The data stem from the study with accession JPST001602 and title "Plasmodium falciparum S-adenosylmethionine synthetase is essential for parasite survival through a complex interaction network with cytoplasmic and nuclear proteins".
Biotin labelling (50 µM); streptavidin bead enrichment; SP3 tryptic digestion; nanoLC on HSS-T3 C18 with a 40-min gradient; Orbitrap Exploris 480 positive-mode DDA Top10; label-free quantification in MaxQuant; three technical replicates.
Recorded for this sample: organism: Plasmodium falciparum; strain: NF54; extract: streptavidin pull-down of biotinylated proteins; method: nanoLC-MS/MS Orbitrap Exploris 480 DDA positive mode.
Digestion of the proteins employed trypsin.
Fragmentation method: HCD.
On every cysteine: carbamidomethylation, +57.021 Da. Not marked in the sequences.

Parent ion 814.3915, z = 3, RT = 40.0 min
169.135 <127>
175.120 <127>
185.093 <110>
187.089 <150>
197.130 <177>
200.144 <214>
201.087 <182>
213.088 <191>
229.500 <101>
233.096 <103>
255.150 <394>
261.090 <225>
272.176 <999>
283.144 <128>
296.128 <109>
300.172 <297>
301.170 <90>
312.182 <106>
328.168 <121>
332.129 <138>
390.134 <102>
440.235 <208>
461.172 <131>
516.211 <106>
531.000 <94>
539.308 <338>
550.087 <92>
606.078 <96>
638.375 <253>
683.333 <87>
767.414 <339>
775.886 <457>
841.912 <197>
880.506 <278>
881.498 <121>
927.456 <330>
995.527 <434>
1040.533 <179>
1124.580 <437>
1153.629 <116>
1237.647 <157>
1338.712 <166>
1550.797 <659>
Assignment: WLAEMEMPDTLEDLEVVQHR
Confidence: 0.99
Alternatives: none
Formula: C106H165N27O35S2
Precursor mass error: +5.1 ppm
Share of listed intensity explained: 68%
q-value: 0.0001
Measured neutral mass: 2440.153 Da
Residues whose order the peaks leave open: W1-L2, A3-M7, P8-D9
Fragment annotation: 175.120 is y1; 312.182 is y2; 440.235 is y3; 539.308 is y4; 638.375 is y5; 767.414 is y6; 880.506 is y7; 995.527 is y8; 1124.580 is y9; 1237.647 is y10; 1338.712 is y11; 1550.797 is y13; 775.886 is y13++; 300.172 is b2; 272.176 is a2; 185.093 is internal PD-CO; 201.087 is internal AE; 213.088 is internal PD; 233.096 is internal EM-CO; 261.090 is internal EM; 332.129 is internal AEM; 390.134 is internal EME; 461.172 is internal AEME